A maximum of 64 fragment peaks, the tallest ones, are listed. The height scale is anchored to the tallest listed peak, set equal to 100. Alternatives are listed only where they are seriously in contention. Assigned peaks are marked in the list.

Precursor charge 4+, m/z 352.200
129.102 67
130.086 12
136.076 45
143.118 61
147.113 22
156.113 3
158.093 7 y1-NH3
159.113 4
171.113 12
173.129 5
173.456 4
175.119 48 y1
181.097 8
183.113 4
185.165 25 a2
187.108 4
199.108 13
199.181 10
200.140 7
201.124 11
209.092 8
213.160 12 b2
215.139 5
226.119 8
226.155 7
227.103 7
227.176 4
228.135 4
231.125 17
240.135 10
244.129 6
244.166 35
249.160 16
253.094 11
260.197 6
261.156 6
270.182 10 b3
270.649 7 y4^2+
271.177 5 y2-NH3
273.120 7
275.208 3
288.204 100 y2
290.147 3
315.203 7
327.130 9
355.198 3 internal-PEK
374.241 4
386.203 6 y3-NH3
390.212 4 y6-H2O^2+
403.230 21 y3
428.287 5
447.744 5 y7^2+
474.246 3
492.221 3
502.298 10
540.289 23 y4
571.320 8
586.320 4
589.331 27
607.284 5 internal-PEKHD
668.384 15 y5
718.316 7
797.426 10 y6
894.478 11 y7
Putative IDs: {"VLGIEPEKHDIR": "secure"}
Mods: none; Elemental formula: C62H104N18O19; Monoisotopic mass: 1404.7725 Da; Intensity explained: 37%; Bonds covered: 9 of 11; Protein: Glycine--tRNA ligase alpha subunit (glyQ, Q8RH45); Location: 98-109; Order taken from the database: V1-L2, I4-E5

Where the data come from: Organism: Fusobacterium nucleatum subsp. nucleatum ATCC 23726. Sample details: strain: ATCC 23726; material: cells; genome: NZ_CP028109.1. Enzyme: trypsin. Measured on Orbitrap Fusion (HCD).